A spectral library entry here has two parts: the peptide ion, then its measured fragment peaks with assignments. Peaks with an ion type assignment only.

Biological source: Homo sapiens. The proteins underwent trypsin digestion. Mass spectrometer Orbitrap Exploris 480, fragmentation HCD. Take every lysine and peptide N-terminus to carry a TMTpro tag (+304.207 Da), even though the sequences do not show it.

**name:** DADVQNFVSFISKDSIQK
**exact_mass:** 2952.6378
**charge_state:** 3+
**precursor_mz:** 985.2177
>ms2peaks
120.081 | 40 "immonium F"
305.215 | 44 "whole tag"
420.241 | 38 "b1"
451.320 | 41 "y1"
491.279 | 12 "b2"
561.368 | 9 "y2-H2O"
562.352 | 8 "y2-NH3"
579.378 | 24 "y2"
606.305 | 100 "b3"
677.380 | 6 "a4"
705.374 | 36 "b4"
707.433 | 9 "y7^2+"
779.496 | 17 "y4"
833.434 | 24 "b5"
894.522 | 10 "y5"
947.476 | 27 "b6"
1066.552 | 7 "a7"
1094.543 | 17 "b7"
1193.614 | 15 "b8"
1413.865 | 7 "y7"
1414.861 | 7 "y7 13C"
//
Assignment confidence: confident